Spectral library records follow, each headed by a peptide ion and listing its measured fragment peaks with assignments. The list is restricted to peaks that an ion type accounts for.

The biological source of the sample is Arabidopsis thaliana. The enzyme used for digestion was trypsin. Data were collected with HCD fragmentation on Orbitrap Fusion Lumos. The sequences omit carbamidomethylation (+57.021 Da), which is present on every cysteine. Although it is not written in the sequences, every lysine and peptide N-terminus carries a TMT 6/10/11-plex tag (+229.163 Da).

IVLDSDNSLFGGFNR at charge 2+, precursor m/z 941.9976
120.08 : 11 <immonium F> | 175.12 : 17 <y1> |
230.17 : 100 <intact tag> | 262.12 : 6 <internal FN> |
272.14 : 8 <y2-NH3> | 315.26 : 49 <a1> |
343.25 : 69 <b1> | 414.33 : 9 <a2> |
442.32 : 45 <b2> | 550.27 : 9 <y5> |
555.41 : 17 <b3> | 670.43 : 44 <b4> |
697.34 : 11 <y6> | 872.49 : 23 <b6> |
897.46 : 9 <y8> | 932.99 : 6 <precursor-H2O++> |
933.49 : 12 <precursor-NH3++> | 986.54 : 13 <b7> |
994.48 : 8 <y9-NH3> | 1011.50 : 65 <y9> |
1055.55 : 10 <b8-H2O> | 1073.57 : 17 <b8> |
1126.53 : 6 <y10> | 1168.64 : 6 <b9-H2O> |
1186.65 : 10 <b9> | 1196.53 : 6 <y11-NH3> |
1213.56 : 67 <y11> | 1328.58 : 27 <y12> |
1441.67 : 37 <y13> | 1540.74 : 44 <y14>
Conf.: very high, 99%

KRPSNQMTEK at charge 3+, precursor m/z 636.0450
230.17 : 73 <intact tag> | 372.27 : 11 <b2++> |
376.28 : 22 <y1> | 505.32 : 7 <y2> |
521.33 : 7 <b5++> | 576.85 : 11 <b6-NH3++> |
606.37 : 16 <y3> | 630.04 : 22 <precursor-H2O+++> |
630.37 : 100 <precursor-NH3+++> | 642.37 : 7 <b7-NH3++> |
650.88 : 8 <b7++> | 737.41 : 10 <y4> |
757.42 : 7 <b9-NH3++> | 765.93 : 13 <b9++> |
766.43 : 14 <b9++ 13C> | 1163.59 : 14 <y8>
Conf.: very high, 99%